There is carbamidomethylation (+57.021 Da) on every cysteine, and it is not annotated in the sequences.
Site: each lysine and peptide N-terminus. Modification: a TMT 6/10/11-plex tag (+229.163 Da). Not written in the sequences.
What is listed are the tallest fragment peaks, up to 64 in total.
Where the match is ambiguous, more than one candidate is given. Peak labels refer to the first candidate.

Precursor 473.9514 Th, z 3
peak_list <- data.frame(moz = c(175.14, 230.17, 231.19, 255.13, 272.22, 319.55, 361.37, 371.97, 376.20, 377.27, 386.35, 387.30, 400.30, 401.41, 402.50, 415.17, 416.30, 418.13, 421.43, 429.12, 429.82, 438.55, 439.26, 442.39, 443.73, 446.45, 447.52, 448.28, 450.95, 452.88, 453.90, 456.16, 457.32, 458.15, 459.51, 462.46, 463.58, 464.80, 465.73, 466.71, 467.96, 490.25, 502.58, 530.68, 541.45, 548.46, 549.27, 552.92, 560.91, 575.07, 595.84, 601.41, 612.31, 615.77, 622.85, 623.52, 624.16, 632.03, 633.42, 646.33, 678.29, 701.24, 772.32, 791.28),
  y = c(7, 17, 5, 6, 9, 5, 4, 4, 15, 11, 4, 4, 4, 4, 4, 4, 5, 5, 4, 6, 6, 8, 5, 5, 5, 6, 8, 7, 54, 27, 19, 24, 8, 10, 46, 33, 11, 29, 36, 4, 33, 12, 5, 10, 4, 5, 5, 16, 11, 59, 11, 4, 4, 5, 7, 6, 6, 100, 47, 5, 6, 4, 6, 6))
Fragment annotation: 175.14 [y1]; 272.22 [y2]; 371.97 [y4^2]; 462.46 [a2]; 465.73 [y6^2]; 467.96 [p-H2O^3]; 490.25 [b2]; 530.68 [y7^2]; 575.07 [b6^2]; 623.52 [b7^2]; 678.29 [b4]; 791.28 [b5]
Call: MESTIKPR (confident)
PTMs: only the fixed ones | Chemical formula: C56[13C]8H112N14[15N]2O17S | Theoretical neutral mass: 1418.8321 Da | Precursor error: +0.2 ppm | Cleavages seen: 6 of 7 | Protein: MICOS complex subunit MIC25 (CHCHD6, Q9BRQ6) | Protein positions: 184-191 | Taxon: Homo sapiens | Stretches of unproven order: S3-T4

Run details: The sample was prepared from Homo sapiens. The proteins were cleaved with trypsin. These are CID spectra acquired on Orbitrap Fusion. Fragments were measured at unit resolution, so match them within 0.5 m/z.